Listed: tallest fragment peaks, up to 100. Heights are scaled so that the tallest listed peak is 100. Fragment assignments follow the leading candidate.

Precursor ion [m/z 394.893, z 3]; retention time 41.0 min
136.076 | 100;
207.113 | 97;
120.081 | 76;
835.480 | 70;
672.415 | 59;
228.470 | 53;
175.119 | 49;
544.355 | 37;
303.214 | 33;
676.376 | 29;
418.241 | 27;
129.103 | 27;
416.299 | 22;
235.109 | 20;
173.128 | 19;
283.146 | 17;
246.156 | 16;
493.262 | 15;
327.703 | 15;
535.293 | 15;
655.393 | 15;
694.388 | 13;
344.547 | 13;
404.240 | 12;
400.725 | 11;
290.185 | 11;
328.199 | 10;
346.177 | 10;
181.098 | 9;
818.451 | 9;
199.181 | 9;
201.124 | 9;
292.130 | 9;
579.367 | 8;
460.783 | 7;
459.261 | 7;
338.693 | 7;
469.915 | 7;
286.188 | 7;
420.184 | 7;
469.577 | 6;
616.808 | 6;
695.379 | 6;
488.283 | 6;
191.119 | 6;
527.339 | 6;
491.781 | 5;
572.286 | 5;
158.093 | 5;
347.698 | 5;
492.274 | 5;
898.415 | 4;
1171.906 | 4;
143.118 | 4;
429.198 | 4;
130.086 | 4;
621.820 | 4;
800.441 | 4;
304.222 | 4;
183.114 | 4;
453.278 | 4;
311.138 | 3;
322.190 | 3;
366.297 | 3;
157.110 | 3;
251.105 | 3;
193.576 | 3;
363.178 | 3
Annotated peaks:
| m/z | ion |
|---|---|
| 120.081 | immonium F |
| 136.076 | immonium Y |
| 157.110 | y1-18 |
| 158.093 | y1-17 |
| 173.128 | a2 |
| 175.119 | y1 |
| 183.114 | b2-18 |
| 201.124 | b2 |
| 207.113 | SF-28 internal |
| 235.109 | SF internal |
| 283.146 | FY-28 internal |
| 286.188 | y2-17 |
| 292.130 | YQ internal |
| 303.214 | y2 |
| 311.138 | FY internal |
| 328.199 | y5-17^2+ |
| 416.299 | y3 |
| 418.241 | y6^2+ |
| 491.781 | y7^2+ |
| 535.293 | y8^2+ |
| 544.355 | y4 |
| 655.393 | y5-17 |
| 672.415 | y5 |
| 818.451 | y6-17 |
| 835.480 | y6 |
Call: ISFYQQIKR (confidence 0.99)
Modifications: none
Chemical formula: C55H87N15O14
Share of listed intensity explained: 65%
Source protein: Nesprin-2 (SYNE2, Q8WXH0)
Position in protein: 4878-4886
Taxon: Homo sapiens

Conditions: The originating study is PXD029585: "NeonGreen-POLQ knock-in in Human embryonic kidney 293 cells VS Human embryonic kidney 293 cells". Source species: Homo sapiens. Sample conditions: strain: HEK-293T; material: nuclear extract; extract: mNeonGreen-Trap immunoprecipitation. For digestion, trypsin was used. Spectra were recorded on Orbitrap Exploris 480 using HCD fragmentation.